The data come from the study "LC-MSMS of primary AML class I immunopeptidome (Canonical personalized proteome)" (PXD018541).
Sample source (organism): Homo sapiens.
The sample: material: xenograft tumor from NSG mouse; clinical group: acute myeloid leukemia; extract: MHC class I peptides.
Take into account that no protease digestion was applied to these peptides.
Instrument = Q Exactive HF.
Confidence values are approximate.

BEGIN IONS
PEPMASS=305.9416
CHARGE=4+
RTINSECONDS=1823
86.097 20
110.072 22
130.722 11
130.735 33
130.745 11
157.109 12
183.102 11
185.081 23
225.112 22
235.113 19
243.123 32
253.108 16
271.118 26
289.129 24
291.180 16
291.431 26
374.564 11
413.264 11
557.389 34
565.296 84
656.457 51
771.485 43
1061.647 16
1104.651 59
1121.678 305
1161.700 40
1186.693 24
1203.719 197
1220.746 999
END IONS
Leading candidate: RRHDLLRRV
Match confidence: highly likely
Formula: C51H93N23O12; Error: -0.1 ppm; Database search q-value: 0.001; Taxon: Homo sapiens; Order not fixed by the main ion series: L5-V9
Annotated peaks:
mz,ion
86.097,imm(L/I)
110.072,imm(H)
157.109,b2 2+
413.264,y3-NH3
565.296,b4
656.457,y5
771.485,y6
1220.746,precursor